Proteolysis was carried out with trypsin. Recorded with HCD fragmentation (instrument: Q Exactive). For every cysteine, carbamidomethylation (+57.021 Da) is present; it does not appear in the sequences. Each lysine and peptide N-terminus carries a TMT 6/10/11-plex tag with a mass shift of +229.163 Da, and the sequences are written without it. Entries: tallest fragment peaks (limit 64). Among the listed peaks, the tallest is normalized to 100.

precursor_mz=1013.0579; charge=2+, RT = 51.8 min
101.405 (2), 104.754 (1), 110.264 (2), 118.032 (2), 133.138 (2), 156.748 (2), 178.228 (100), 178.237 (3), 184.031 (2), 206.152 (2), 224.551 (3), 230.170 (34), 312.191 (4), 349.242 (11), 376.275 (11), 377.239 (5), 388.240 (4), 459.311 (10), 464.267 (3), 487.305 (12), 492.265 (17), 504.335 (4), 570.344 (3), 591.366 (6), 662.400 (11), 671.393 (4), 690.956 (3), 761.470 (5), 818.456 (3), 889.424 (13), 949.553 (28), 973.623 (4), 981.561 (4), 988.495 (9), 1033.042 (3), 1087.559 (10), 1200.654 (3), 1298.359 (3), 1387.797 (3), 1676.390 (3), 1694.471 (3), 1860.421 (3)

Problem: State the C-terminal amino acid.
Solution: K, lysine.

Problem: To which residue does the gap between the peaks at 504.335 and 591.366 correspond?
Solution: Delta = 87.031; match: serine (S) (residue mass 87.032).

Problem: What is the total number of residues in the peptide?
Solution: Residues: 14.

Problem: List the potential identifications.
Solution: FDM[Oxidation]AENVVIVASQK
Confidence: 99%

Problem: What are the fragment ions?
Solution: tag ion at 230.170; a1 at 349.242; y1 at 376.275; b1 at 377.239; a2 at 464.267; y2-NH3 at 487.305; b2 at 492.265; y2 at 504.335; y3 at 591.366; y4 at 662.400; y5 at 761.470; b6-CH4SO at 889.424; y7 at 973.623; b7-CH4SO at 988.495; b8-CH4SO at 1087.559